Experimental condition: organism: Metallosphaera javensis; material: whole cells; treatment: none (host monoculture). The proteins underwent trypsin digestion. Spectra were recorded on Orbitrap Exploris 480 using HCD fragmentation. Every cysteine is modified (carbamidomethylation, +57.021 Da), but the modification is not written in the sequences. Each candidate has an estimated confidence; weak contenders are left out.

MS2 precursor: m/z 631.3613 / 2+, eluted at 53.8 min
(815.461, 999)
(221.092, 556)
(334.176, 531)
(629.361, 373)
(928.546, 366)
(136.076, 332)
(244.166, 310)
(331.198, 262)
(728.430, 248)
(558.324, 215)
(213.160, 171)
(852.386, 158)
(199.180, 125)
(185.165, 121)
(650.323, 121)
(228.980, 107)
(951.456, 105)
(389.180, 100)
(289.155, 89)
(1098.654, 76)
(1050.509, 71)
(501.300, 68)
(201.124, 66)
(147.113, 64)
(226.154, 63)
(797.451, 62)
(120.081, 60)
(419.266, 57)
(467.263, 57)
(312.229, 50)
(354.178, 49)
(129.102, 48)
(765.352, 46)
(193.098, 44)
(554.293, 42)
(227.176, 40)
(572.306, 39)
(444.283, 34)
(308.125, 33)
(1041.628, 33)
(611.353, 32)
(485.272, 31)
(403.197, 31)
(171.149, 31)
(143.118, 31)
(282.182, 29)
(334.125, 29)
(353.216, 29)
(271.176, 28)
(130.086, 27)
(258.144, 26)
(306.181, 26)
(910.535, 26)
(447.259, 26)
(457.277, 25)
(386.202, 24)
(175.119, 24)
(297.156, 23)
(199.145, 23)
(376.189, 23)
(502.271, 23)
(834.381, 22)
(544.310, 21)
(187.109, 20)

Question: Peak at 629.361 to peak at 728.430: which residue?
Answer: The spacing of 99.069 matches valine (V), whose residue mass is 99.068.

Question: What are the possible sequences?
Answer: YGLISVAGGLSPK 99%

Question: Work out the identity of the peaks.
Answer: 129.10 -> y1-H2O, 130.09 -> y1-NH3, 136.08 -> Y immonium, 147.11 -> y1, 187.11 -> internal-SV, 193.10 -> a2, 199.18 -> internal-LI-CO, 201.12 -> internal-IS, 221.09 -> b2, 226.15 -> y2-H2O, 227.18 -> internal-LI, 244.17 -> y2, 258.14 -> internal-SVA, 306.18 -> a3, 331.20 -> y3, 334.18 -> b3, 419.27 -> a4, 444.28 -> y4, 447.26 -> b4, 501.30 -> y5, 558.32 -> y6, 611.35 -> y7-H2O, 629.36 -> y7, 728.43 -> y8, 797.45 -> y9-H2O, 815.46 -> y9, 910.54 -> y10-H2O, 928.55 -> y10, 1041.63 -> y11, 1098.65 -> y12

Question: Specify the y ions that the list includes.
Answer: y1, y2, y3, y4, y5, y6, y7, y8, y9, y10, y11 and y12.